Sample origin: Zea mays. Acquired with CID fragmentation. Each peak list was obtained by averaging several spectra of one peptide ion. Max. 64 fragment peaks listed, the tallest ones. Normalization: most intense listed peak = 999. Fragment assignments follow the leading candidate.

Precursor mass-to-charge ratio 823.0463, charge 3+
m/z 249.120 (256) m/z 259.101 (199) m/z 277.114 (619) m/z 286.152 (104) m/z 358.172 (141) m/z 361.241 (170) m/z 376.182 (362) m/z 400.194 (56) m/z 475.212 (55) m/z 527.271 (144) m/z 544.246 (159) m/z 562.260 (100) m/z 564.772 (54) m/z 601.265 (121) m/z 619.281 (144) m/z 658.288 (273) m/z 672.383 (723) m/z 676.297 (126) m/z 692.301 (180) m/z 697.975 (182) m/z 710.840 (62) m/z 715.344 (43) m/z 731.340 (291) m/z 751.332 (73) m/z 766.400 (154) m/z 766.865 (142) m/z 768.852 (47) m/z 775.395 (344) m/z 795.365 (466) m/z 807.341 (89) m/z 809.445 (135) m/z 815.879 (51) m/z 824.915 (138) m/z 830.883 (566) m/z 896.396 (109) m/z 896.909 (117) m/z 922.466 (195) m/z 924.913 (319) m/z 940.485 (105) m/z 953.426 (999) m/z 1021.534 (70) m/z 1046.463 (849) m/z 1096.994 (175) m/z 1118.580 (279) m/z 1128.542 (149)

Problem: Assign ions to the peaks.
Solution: 361.241 -> y3 +TLK, 672.383 -> y6 +PVD, 809.445 -> y7 +H, 940.485 -> y8 +M, 1128.542 -> y10 +GM, 564.772 -> y10^2+, 731.340 -> y13^2+ +FGE, 766.865 -> y14^2+ +A, 795.365 -> y15^2+ +G, 830.883 -> y16^2+ +A, 896.396 -> y17^2+ +M, 924.913 -> y18^2+ +G, 953.426 -> y19^2+ +G, 1046.463 -> y20^2+ +W, 697.975 -> y20^3+, 277.114 -> b2 +EF, 376.182 -> b3 +V, 562.260 -> b4 +W, 619.281 -> b5 +G, 676.297 -> b6 +G, 807.341 -> b7 +M, 922.466 -> y8-18, 259.101 -> b2-18, 358.172 -> b3-18, 544.246 -> b4-18, 601.265 -> b5-18, 658.288 -> b6-18, 249.120 -> a2, 286.152 -> int VW, 400.194 -> int VWGG, 896.909 -> y17^2+ M+1

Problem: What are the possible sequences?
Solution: EFVWGGMAGAFGEGMMHPVDTLK
How sure: 99%